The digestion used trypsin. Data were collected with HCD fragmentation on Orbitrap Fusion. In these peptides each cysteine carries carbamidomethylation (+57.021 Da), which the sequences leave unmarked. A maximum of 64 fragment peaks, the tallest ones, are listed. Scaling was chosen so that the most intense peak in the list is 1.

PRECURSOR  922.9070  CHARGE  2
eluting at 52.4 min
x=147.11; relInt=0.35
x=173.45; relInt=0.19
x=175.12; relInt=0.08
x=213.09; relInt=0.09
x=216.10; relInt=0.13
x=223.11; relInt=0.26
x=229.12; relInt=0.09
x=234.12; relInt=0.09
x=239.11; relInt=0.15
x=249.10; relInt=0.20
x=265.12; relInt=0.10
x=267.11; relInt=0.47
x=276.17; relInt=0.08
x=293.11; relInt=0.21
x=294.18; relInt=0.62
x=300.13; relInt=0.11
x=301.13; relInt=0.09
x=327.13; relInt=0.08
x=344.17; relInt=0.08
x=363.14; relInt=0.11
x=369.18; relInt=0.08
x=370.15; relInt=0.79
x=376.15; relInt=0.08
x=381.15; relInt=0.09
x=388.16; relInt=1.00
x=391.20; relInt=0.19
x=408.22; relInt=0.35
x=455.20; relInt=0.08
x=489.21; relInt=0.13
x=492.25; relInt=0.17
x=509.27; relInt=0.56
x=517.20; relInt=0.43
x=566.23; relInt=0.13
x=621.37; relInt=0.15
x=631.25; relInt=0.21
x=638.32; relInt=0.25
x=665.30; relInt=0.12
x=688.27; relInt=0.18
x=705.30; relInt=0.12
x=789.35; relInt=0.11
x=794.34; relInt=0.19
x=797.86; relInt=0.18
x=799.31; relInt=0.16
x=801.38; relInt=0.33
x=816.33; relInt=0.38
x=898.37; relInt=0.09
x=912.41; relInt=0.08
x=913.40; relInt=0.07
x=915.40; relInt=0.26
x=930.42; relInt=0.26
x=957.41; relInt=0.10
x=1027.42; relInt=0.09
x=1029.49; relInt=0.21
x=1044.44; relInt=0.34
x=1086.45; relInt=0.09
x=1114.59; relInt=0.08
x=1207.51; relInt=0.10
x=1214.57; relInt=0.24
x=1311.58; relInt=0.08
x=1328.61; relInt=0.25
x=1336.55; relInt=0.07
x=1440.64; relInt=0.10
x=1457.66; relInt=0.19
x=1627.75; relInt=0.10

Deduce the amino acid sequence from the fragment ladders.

The precursor at m/z 922.9070, charge 2+, has a neutral mass of 1843.799 Da.

Series: y; read from: C-terminus; start: water plus a proton (19.018):
y1 147.11: +128.09 = K
y2 294.18: +147.07 = F
y3 408.22: +114.04 = N
y4 509.27: +101.05 = T
y5 638.32: +129.05 = E
y6 801.38: +163.06 = Y
y7 930.42: +129.04 = E
y8 1029.49: +99.07 = V
y10 1214.57: +185.08 = a gap, perhaps A + N, or G + Q
y11 1328.61: +114.04 = N
y12 1457.66: +129.05 = E
What remains between the final y ion and the whole peptide (MH+)? 387.15 = an open gap

Starting from a proton (1.007), the b series reads from the N-terminus:
b 388.16: +387.15 = an open gap
b 517.20: +129.04 = E
b 631.25: +114.05 = N
b 688.27: +57.02 = G
b 816.33: +128.06 = Q
b 915.40: +99.07 = V
b 1044.44: +129.04 = E
b 1207.51: +163.07 = Y
b 1336.55: +129.04 = E

Result: [gap 387.15]ENGQVEYETNFK, incomplete where a mass is shown.

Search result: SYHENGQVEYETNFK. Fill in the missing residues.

Gap 387.15 -> SYH (387.154)
Its calculated mass is 1843.801 Da, and the precursor gives 1843.799.

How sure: 99%
Interpreted peaks: y(1) (147.11), TN internal (216.10), a(2) (223.11), VE internal (229.12), HE-28 internal (239.11), HE-18 internal (249.10), EY-28 internal (265.12), HE internal (267.11), y(2)-18 (276.17), EY internal (293.11), y(2) (294.18), NGQ internal (300.13), YH internal (301.13), HEN-18 internal (363.14), b(3)-18 (370.15), HEN internal (381.15), b(3) (388.16), y(3)-17 (391.20), y(3) (408.22), a(4) (489.21), y(4)-17 (492.25), y(4) (509.27), b(4) (517.20), b(5) (631.25), y(5) (638.32), b(6) (688.27), y(13)-17^2 (789.35), y(13)^2 (797.86), b(7)-17 (799.31), y(6) (801.38), b(7) (816.33), b(8)-17 (898.37), y(7)-18 (912.41), y(7)-17 (913.40), b(8) (915.40), y(7) (930.42), b(9)-17 (1027.42), y(8) (1029.49), b(9) (1044.44), b(10) (1207.51), y(10) (1214.57), y(11)-17 (1311.58), y(11) (1328.61), b(11) (1336.55), y(12)-17 (1440.64), y(12) (1457.66)